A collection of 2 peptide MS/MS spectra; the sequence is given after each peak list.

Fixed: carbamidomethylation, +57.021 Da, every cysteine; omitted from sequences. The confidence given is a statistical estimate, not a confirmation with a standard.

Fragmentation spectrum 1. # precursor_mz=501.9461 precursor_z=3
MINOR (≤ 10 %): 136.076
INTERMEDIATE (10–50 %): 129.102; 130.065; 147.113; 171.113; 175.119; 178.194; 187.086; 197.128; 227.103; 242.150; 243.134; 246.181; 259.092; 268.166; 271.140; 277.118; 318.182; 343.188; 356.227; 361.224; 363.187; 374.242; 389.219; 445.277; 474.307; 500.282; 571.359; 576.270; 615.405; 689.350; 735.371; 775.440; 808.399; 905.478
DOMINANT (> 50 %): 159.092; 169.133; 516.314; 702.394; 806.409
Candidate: LGLFEELWAAQVK
Chance of being right: 0.99
Runners-up: -
Molecular formula: C72H110N16O19
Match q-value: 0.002
Organism: Homo sapiens
What each peak is: y1-H2O at 129.102 | y1 at 147.113 | Imm-W at 159.092 | b2 at 171.113 | y2 at 246.181 | int AAQ at 271.140 | int GLF at 318.182 | y6-NH3++ at 343.188 | y3-H2O at 356.227 | y3 at 374.242 | y4 at 445.277 | y5 at 516.314 | b6 at 689.350 | y6 at 702.394

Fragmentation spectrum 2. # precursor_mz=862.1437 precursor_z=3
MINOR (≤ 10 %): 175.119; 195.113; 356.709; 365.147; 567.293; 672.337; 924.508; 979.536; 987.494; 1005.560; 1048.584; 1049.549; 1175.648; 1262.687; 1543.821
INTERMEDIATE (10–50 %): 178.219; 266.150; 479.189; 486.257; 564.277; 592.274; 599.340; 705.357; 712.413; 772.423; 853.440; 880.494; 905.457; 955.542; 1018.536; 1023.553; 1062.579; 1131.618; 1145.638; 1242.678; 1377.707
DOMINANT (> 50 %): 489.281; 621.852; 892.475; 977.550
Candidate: ADSVLIIETVPGFPPAPPAPGAAQIR
Chance of being right: 0.90
Runners-up: -
Molecular formula: C119H190N30O34
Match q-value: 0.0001
Organism: Homo sapiens
What each peak is: y1 at 175.119 | int PP at 195.113 | int PPA at 266.150 | y7++ at 356.709 | b5 at 486.257 | y10++ at 489.281 | int PGFPPA at 567.293 | b6 at 599.340 | y13++ at 621.852 | b7 at 712.413 | y16++ at 772.423 | y9 at 880.494 | b9-H2O at 924.508 | y10 at 977.550 | b10-H2O at 1023.553 | y11 at 1048.584 | y12 at 1145.638 | y13 at 1242.678 | y16 at 1543.821

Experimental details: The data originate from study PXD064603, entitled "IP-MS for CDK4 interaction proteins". The origin of the sample is Homo sapiens. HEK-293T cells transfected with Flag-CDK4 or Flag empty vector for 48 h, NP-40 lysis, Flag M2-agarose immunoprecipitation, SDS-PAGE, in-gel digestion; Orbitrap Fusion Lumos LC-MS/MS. Sample conditions: strain: HEK-293T; material: cells; genotype: Flag empty vector; treatment: anti-Flag immunoprecipitation; time: 48 h after transfection; extract: Flag M2-agarose pull-down, SDS-PAGE. Proteins were subjected to digestion with trypsin. Instrument: Orbitrap Fusion Lumos, HCD.